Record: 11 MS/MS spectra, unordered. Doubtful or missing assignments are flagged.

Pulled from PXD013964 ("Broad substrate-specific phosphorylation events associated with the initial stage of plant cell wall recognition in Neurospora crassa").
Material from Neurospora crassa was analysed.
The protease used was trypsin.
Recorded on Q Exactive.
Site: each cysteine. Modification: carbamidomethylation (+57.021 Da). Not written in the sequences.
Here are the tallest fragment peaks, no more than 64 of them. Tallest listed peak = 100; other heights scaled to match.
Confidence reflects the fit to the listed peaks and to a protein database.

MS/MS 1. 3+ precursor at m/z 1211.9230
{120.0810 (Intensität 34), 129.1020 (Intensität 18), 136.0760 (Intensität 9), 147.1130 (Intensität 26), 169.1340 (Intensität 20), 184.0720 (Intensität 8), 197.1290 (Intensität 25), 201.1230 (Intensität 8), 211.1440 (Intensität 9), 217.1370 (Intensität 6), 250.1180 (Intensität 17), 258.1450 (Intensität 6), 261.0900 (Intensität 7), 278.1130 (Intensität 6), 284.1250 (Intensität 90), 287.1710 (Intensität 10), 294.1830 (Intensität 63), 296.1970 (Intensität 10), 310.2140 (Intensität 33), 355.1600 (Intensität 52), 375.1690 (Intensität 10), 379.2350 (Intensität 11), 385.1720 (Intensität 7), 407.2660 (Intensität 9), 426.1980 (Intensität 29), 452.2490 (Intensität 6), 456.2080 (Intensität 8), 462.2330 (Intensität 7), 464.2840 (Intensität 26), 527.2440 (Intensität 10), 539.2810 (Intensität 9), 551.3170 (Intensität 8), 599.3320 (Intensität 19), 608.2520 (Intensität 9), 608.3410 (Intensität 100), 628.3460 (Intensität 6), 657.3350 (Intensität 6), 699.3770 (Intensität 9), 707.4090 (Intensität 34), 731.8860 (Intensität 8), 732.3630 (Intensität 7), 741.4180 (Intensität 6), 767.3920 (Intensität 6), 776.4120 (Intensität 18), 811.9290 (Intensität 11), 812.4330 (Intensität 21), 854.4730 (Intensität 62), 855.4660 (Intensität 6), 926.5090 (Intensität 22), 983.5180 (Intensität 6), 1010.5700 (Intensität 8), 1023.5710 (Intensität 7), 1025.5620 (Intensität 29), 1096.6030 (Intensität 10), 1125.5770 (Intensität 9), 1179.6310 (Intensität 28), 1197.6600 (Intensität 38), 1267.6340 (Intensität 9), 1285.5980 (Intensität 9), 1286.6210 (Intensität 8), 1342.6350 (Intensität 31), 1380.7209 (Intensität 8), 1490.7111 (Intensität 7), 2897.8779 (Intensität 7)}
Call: LPVVNFAAGGVATPADAALMM(ox)EFGCDGVFVGSGIFK isolated at M+2 [0.60]; alternatively LPVVNFAAGGVATPADAALM(ox)MEFGCDGVFVGSGIFK isolated at M+2 [0.35]
Annotation under the best match: 120.0810: imm(F); 129.1020: y1-18; 147.1130: y1; 169.1340: PV-28 internal; 197.1290: PV internal; 211.1440: b2; 258.1450: SGI internal; 284.1250: PAD internal; 294.1830: y2; 296.1970: PVV internal; 310.2140: b3; 355.1600: PADA internal; 385.1720: TPAD internal; 407.2660: y3; 426.1980: PADAA internal; 464.2840: y4; 539.2810: PADAAL internal; 551.3170: y5; 608.3410: y6; 628.3460: PVVNFA internal; 707.4090: y7; 741.4180: b7; 854.4730: y8; 926.5090: b10; 1010.5700: y10; 1025.5620: b11; 1096.6030: b12; 1125.5770: y11; 1179.6310: b13-18; 1197.6600: b13; 1267.6340: y12-18; 1342.6350: y13

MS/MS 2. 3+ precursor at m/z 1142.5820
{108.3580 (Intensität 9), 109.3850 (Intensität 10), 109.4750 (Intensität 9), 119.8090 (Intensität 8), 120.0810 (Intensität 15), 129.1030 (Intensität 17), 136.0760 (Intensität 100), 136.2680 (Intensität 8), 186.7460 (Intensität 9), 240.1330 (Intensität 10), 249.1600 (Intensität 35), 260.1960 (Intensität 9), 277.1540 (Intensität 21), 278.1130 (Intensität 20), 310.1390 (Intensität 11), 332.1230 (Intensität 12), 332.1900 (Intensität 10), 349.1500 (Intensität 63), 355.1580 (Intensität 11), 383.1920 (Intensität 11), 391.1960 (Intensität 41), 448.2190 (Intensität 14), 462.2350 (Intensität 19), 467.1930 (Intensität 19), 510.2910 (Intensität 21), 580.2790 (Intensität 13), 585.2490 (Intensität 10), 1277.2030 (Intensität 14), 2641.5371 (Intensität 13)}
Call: LYNAYVAFNSAVENVDEELKQGAQLFSYLK isolated at M+2 [0.50]; alternatively none of these [0.50]
Annotation: 120.0810: imm(F); 129.1030: y1-18; 136.0760: imm(Y); 249.1600: a2; 260.1960: y2; 277.1540: b2; 278.1130: YN internal; 349.1500: YNA internal; 391.1960: b3; 448.2190: NAYV internal; 462.2350: b4; 510.2910: y4

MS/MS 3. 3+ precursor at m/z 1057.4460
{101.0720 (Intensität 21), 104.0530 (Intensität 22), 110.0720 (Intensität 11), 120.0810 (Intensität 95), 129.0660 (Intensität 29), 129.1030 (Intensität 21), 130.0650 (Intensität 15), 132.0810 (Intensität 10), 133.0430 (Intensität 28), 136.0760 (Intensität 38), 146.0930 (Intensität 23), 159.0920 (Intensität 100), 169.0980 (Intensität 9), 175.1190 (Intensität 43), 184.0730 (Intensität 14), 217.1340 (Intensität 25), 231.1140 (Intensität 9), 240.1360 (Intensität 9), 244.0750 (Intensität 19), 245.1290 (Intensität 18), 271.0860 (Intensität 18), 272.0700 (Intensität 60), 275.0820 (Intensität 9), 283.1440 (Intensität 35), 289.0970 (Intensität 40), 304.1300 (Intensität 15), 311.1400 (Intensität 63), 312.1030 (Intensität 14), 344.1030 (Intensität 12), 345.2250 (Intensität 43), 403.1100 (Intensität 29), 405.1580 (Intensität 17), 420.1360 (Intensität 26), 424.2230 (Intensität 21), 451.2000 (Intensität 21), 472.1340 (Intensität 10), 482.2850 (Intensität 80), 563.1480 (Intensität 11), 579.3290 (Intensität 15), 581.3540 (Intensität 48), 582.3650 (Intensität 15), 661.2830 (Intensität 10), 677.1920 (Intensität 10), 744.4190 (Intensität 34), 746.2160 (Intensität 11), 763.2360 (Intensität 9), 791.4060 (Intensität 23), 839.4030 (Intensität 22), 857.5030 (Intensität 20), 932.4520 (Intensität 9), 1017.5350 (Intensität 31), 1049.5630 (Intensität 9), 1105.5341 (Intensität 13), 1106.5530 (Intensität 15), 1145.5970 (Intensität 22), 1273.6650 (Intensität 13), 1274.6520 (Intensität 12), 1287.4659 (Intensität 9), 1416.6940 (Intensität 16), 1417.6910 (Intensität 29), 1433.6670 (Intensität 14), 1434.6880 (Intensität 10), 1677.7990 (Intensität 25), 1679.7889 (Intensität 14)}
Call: QCMCGGSFFTEWPFCQQCLYVHGLR isolated at M+2 [0.99]
Annotation: 101.0720: a1; 104.0530: imm(M); 110.0720: imm(H); 120.0810: imm(F); 133.0430: imm(C(cam)); 136.0760: imm(Y); 159.0920: imm(W); 175.1190: y1; 217.1340: PF-28 internal; 245.1290: PF internal; 271.0860: b2-18; 272.0700: b2-17; 275.0820: CGG internal; 289.0970: b2; 345.2250: y3; 403.1100: b3-17; 405.1580: PFC internal; 420.1360: b3; 482.2850: y4; 563.1480: b4-17; 581.3540: y5; 661.2830: PFCQQ internal; 677.1920: b6-17; 744.4190: y6; 763.2360: b7-18; 839.4030: y13(2+); 857.5030: y7; 932.4520: y14(2+); 1017.5350: y8; 1145.5970: y9; 1273.6650: y10; 1287.4659: b11-18; 1433.6670: y11; 1677.7990: y13

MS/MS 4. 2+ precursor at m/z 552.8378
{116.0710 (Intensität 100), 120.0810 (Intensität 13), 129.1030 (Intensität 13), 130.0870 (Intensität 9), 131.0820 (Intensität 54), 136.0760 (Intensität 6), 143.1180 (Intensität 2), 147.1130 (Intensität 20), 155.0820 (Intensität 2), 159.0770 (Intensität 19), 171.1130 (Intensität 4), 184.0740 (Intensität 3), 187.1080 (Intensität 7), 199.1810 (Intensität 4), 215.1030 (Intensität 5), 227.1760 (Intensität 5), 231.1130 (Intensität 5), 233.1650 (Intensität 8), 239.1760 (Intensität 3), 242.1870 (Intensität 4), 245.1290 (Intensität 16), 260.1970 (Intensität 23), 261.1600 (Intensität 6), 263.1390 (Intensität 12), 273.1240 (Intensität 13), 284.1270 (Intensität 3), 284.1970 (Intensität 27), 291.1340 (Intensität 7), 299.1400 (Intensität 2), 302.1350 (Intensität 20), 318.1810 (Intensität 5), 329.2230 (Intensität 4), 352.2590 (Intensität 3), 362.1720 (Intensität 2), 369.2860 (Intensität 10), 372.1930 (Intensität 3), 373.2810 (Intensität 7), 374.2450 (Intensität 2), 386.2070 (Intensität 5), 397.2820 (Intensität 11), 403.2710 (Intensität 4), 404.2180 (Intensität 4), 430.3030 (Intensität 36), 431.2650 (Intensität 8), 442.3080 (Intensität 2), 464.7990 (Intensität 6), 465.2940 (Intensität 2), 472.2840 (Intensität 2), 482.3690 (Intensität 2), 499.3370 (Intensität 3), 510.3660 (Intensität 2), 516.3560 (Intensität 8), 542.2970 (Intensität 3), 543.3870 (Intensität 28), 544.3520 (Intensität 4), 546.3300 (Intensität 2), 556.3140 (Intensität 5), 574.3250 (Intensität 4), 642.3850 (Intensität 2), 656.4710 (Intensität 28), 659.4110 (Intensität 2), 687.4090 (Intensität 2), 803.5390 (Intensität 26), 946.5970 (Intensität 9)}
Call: SAE(me)FLLGLLK [0.90]
Annotation: 120.0810: imm(F); 129.1030: y1-18; 130.0870: y1-17; 131.0820: a2; 143.1180: LG-28 internal; 147.1130: y1; 159.0770: b2; 171.1130: LG internal; 187.1080: AE(me)-28 internal; 199.1810: LL-28 internal; 215.1030: AE(me) internal; 227.1760: LL internal; 233.1650: FL-28 internal; 242.1870: y2-18; 260.1970: y2; 261.1600: FL internal; 263.1390: E(me)F-28 internal; 273.1240: E(me)F-18 internal; 284.1270: b3-18; 284.1970: LLG internal; 291.1340: E(me)F internal; 302.1350: b3; 362.1720: AE(me)F internal; 373.2810: y3; 374.2450: FLL internal; 386.2070: E(me)FL-18 internal; 397.2820: LLGL internal; 404.2180: E(me)FL internal; 430.3030: y4; 431.2650: FLLG internal; 464.7990: y8-18(2+); 465.2940: y8-17(2+); 543.3870: y5; 656.4710: y6; 803.5390: y7; 946.5970: y8

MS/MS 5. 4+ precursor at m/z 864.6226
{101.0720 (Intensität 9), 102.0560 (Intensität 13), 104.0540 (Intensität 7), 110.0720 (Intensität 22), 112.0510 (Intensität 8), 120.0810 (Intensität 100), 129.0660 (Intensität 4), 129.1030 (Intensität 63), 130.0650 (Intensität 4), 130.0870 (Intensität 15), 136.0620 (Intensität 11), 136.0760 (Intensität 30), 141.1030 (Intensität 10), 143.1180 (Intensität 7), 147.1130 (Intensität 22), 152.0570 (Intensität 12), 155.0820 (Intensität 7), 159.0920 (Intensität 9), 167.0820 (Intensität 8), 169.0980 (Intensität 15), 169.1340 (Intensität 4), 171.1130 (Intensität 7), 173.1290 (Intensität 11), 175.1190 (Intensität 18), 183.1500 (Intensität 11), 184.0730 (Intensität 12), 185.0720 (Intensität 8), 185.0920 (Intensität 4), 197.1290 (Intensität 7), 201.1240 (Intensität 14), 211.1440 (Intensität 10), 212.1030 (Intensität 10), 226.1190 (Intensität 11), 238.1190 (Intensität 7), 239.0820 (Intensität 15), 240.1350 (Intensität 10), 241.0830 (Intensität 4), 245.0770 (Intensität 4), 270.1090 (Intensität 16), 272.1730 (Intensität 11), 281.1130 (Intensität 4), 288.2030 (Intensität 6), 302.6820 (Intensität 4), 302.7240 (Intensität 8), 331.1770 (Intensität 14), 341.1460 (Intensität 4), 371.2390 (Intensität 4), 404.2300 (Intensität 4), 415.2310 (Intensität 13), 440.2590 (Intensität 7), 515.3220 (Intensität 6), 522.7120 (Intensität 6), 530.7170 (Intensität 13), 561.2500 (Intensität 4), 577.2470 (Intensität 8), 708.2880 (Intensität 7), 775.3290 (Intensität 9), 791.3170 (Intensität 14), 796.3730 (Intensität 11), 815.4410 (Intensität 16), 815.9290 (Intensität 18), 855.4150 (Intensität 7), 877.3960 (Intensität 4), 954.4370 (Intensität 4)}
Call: DRTGM(ox)MT(ph)PGDFASLQESHEGLSTEDYVAWK isolated at M+1 [0.45]; alternatively DRTGM(ox)MTPGDFASLQESHEGLS(ph)TEDYVAWK isolated at M+1 [0.05]; alternatively none of these [0.50]
Annotation under the best match: 101.0720: imm(Q); 102.0560: imm(E); 104.0540: imm(M); 110.0720: imm(H); 120.0810: imm(F); 129.1030: y1-18; 130.0870: y1-17; 136.0760: imm(Y); 147.1130: y1; 159.0920: imm(W); 270.1090: PGD internal; 404.2300: y3; 530.7170: b10-98(2+); 577.2470: b5; 708.2880: b6; 791.3170: b7-98

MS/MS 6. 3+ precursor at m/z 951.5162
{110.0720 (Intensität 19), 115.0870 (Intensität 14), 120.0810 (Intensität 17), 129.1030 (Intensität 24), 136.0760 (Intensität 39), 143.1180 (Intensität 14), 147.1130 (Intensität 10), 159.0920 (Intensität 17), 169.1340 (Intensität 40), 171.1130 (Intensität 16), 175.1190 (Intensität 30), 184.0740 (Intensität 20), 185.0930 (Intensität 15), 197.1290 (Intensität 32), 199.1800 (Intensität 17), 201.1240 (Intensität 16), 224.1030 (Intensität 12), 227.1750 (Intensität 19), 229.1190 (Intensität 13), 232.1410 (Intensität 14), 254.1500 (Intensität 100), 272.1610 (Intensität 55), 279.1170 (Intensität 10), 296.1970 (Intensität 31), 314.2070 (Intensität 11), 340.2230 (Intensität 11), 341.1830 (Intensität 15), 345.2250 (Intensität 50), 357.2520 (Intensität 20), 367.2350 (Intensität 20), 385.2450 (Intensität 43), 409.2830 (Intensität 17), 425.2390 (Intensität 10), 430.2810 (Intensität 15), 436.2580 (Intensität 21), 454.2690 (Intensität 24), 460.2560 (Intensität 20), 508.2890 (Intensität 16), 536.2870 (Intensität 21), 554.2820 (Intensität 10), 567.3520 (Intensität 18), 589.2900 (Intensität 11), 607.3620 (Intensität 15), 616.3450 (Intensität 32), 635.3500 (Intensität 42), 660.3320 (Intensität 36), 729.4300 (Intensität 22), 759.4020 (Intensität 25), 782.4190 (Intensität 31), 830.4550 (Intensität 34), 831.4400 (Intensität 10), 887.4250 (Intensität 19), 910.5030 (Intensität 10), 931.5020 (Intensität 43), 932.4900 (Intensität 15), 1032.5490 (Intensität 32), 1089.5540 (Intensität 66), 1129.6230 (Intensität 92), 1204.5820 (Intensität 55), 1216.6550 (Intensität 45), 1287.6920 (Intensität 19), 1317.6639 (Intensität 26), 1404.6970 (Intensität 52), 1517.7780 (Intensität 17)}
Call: GLLDHVFKPVVEETASPTTTLGEALAR isolated at M+1 [0.99]
Annotation: 110.0720: imm(H); 120.0810: imm(F); 143.1180: a2; 171.1130: b2; 175.1190: y1; 254.1500: TLG-18 internal; 272.1610: TLG internal; 296.1970: PVV internal; 425.2390: PVVE internal; 430.2810: y4; 508.2890: a5; 536.2870: b5; 554.2820: PVVEE internal; 616.3450: y6; 635.3500: b6; 729.4300: y7; 759.4020: y15(2+); 782.4190: b7; 910.5030: b8; 1032.5490: y10; 1129.6230: y11; 1216.6550: y12; 1287.6920: y13; 1517.7780: y15

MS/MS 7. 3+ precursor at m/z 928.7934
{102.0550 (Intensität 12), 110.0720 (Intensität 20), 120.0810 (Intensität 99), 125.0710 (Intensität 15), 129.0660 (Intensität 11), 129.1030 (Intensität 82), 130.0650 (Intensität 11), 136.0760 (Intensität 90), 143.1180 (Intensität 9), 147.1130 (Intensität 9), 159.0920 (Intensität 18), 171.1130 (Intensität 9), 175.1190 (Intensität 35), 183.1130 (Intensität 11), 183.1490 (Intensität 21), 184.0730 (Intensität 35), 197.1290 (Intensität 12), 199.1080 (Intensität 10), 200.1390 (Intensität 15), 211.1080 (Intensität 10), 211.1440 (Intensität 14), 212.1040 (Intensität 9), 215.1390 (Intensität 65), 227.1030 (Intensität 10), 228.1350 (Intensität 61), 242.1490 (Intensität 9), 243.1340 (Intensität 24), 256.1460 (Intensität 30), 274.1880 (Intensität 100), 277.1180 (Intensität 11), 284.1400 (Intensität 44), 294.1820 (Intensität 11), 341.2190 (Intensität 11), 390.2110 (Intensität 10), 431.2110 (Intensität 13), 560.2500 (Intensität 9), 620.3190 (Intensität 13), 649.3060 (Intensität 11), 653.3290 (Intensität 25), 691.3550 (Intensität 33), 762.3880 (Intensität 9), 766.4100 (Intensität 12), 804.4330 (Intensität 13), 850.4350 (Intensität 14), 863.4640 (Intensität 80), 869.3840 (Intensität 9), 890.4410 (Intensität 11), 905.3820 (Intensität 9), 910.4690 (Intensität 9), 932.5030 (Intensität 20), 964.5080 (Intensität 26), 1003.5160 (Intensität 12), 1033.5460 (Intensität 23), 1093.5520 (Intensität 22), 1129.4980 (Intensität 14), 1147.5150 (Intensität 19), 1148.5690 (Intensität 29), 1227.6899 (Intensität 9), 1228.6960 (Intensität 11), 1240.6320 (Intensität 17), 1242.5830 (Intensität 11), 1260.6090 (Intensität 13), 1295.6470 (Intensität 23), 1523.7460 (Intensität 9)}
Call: EIYGEGTHLM(ox)IPWFETPITYDVR isolated at M+1 [0.98]
Annotation: 102.0550: a1; 110.0720: imm(H); 120.0810: imm(F); 136.0760: imm(Y); 159.0920: imm(W); 171.1130: TP-28 internal; 175.1190: y1; 183.1490: IP-28 internal; 199.1080: TP internal; 211.1440: IP internal; 215.1390: a2; 243.1340: b2; 256.1460: PW-28 internal; 274.1880: y2; 277.1180: FE internal; 284.1400: PW internal; 431.2110: PWF internal; 560.2500: PWFE internal; 653.3290: y5; 762.3880: y12(2+); 766.4100: y6; 863.4640: y7; 869.3840: b8-18; 964.5080: y8; 1093.5520: y9; 1129.4980: b10-18; 1147.5150: b10; 1240.6320: y10; 1242.5830: b11-18; 1260.6090: b11; 1523.7460: y12

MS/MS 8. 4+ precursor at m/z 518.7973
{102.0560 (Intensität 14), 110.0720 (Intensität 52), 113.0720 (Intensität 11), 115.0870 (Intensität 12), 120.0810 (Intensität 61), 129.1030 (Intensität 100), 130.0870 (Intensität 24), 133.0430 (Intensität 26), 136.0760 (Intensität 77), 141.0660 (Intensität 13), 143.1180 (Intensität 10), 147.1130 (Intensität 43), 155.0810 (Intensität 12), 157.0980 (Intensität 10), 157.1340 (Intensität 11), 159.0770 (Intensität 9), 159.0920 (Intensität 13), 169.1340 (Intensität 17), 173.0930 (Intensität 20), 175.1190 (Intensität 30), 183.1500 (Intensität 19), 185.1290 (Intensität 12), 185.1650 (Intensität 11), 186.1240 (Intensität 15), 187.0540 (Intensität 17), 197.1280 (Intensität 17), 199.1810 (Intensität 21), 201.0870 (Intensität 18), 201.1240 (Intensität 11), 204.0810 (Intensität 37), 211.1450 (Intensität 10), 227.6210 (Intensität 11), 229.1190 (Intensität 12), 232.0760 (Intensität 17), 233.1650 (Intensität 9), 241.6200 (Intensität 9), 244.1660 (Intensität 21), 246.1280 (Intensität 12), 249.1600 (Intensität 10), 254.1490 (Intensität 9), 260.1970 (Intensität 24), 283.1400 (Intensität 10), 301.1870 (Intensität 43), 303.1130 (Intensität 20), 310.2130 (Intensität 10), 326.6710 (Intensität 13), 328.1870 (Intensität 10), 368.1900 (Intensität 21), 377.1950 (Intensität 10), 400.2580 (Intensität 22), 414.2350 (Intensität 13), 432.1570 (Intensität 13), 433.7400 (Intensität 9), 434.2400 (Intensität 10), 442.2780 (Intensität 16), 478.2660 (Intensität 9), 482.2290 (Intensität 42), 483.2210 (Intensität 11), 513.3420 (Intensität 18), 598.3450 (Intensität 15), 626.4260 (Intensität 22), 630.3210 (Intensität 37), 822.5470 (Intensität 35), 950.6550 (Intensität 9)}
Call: CAAEYLDGKLKPVILVGPK isolated at M+1 [0.99]
Annotation: 102.0560: imm(E); 129.1030: y1-18; 130.0870: y1-17; 133.0430: a1; 136.0760: imm(Y); 147.1130: y1; 204.0810: a2; 232.0760: b2; 244.1660: y2; 254.1490: VGP internal; 301.1870: y3; 303.1130: b3; 310.2130: PVI internal; 400.2580: y4; 414.2350: LDGK internal; 432.1570: b4; 513.3420: y5; 626.4260: y6; 822.5470: y8

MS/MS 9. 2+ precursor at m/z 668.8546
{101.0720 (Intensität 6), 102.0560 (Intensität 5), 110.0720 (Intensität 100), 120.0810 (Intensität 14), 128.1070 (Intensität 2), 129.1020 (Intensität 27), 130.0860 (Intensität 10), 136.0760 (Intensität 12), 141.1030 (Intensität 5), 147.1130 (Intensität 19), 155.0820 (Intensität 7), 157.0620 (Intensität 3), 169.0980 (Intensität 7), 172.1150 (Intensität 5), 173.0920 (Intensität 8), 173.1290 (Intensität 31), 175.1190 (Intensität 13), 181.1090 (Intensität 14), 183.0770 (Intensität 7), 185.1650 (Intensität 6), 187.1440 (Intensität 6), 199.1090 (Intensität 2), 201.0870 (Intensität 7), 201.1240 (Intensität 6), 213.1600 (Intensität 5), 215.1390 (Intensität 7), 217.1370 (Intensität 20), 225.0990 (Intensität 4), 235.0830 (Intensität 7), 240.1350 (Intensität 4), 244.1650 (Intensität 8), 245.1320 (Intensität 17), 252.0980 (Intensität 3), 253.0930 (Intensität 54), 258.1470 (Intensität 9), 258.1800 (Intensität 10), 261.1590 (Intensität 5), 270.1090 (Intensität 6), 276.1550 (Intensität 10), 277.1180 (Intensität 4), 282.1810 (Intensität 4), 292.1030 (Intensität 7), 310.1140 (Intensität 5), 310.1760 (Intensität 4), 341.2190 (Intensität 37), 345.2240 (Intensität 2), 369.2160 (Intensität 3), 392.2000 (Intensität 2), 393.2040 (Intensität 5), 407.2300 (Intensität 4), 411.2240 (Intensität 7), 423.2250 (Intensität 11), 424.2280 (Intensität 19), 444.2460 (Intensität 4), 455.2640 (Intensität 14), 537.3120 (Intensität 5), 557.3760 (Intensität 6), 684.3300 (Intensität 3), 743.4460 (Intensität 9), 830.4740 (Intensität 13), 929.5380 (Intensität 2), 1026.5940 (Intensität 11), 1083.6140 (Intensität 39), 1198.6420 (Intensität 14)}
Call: HDGPVSGEVILGR isolated at M+1 [0.99]
Annotation: 102.0560: imm(E); 110.0720: imm(H); 155.0820: GP internal; 175.1190: y1; 185.1650: VI-28 internal; 213.1600: VI internal; 225.0990: a2; 235.0830: b2-18; 253.0930: b2; 270.1090: DGP internal; 292.1030: b3-18; 310.1140: b3; 345.2240: y3; 407.2300: y8-17(2+); 557.3760: y5; 743.4460: y7; 830.4740: y8; 929.5380: y9; 1026.5940: y10; 1083.6140: y11; 1198.6420: y12

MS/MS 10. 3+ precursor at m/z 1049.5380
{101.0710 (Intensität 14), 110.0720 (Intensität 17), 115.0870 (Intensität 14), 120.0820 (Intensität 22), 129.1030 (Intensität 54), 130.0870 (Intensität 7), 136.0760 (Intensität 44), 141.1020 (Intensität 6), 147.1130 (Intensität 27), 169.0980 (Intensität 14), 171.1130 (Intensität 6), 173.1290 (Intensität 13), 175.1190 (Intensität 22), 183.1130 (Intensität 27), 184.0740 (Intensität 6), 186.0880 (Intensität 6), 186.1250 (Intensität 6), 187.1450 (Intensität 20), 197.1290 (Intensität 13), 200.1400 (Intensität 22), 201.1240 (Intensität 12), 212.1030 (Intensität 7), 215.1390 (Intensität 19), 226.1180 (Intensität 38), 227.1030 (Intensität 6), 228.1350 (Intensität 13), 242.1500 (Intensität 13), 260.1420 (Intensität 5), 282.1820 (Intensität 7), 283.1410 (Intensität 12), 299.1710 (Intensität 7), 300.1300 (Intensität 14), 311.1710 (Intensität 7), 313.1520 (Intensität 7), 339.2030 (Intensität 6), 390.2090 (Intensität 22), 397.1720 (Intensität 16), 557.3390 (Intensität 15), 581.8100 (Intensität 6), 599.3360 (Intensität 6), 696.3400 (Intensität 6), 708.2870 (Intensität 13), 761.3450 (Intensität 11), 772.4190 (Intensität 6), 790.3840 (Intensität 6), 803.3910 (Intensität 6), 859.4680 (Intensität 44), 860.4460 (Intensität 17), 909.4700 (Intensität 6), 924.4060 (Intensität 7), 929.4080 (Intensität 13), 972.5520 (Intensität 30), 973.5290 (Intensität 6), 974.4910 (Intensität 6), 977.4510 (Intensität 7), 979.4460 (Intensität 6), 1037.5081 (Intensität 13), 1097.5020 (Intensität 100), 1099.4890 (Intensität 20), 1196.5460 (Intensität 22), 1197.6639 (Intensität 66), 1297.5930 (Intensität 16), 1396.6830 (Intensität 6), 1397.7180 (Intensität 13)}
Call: LDKDNSGTIEREEFLSLPQISTNPLATR isolated at M+2 [0.55]; alternatively none of these [0.45]
Annotation: 101.0710: imm(Q); 120.0820: imm(F); 175.1190: y1; 201.1240: a2; 282.1820: PLA internal; 313.1520: TNP internal; 339.2030: b3-18; 557.3390: y5; 599.3360: y11(2+); 859.4680: y8; 972.5520: y9; 974.4910: b17(2+); 1197.6639: y11

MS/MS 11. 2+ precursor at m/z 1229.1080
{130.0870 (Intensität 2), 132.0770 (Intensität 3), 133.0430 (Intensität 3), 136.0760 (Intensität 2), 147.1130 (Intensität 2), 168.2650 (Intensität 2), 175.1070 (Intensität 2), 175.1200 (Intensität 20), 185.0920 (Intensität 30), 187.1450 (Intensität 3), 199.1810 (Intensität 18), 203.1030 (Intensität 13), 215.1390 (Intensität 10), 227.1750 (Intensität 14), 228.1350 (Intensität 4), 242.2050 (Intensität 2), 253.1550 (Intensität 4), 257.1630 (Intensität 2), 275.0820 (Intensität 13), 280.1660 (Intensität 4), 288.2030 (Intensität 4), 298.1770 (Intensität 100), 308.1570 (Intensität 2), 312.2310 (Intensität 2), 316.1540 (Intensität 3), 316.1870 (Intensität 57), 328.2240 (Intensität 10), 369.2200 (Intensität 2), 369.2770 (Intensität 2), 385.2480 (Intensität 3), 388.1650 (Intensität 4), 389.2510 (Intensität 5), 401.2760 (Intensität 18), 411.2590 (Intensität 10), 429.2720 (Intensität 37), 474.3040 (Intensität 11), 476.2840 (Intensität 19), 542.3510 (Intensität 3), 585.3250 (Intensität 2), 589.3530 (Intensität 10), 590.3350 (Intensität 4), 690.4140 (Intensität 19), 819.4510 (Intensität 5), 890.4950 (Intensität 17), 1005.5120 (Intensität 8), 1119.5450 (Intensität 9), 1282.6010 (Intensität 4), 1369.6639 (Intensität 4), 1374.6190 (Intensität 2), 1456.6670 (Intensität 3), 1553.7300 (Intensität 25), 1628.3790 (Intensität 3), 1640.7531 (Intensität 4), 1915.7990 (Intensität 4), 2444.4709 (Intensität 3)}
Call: TTLIINCSPSSYNDAETLSTLR isolated at M+1 [0.95]
Annotation: 133.0430: imm(C(cam)); 136.0760: imm(Y); 175.1070: a2; 175.1200: y1; 185.0920: b2-18; 187.1450: TL-28 internal; 199.1810: LI-28 internal; 203.1030: b2; 215.1390: TL internal; 227.1750: LI internal; 228.1350: IN internal; 275.0820: NC internal; 288.2030: y2; 298.1770: b3-18; 316.1870: b3; 328.2240: TLI internal; 388.1650: INC internal; 389.2510: y3; 401.2760: a4; 411.2590: b4-18; 429.2720: b4; 476.2840: y4; 542.3510: b5; 690.4140: y6; 819.4510: y7; 890.4950: y8; 1005.5120: y9; 1119.5450: y10; 1369.6639: y12; 1456.6670: y13; 1553.7300: y14; 1640.7531: y15